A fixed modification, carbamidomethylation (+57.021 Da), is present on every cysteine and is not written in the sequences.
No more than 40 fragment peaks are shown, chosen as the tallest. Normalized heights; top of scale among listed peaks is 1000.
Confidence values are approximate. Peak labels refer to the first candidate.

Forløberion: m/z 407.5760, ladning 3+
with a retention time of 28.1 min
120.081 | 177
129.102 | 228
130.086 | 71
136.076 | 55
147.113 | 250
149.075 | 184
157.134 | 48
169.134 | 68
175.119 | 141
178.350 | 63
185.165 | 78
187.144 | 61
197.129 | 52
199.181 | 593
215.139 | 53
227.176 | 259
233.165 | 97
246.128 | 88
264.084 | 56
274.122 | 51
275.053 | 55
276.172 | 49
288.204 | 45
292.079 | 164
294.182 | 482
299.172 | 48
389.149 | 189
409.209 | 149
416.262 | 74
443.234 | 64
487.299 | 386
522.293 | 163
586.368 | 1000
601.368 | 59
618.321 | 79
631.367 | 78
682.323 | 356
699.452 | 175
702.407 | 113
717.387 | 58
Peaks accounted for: 175.119 (y1) | 288.204 (y2) | 443.234 (b4) | 136.076 (Imm-Y)
Rank 1: RGTQITLYLR [90%]
Mods: none | Chemical formula: C54H93N17O15 | Calculated mass: 1219.7037 Da | Mass error: +2.0 ppm | Backbone bonds with an ion: 3 of 9 | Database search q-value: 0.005
Probably mixed in: LLVAQIR [z=2] - 227.176 (b2) | 416.262 (y3) | 487.299 (y4) | 586.368 (y5) | 699.452 (y6)

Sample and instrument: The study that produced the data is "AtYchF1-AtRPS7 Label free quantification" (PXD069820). The sample was taken from Arabidopsis thaliana. Conditions of this sample: material: whole seedlings; time: 11 days old. Enzyme used for proteolysis: trypsin. Setup: Orbitrap Fusion Lumos, HCD.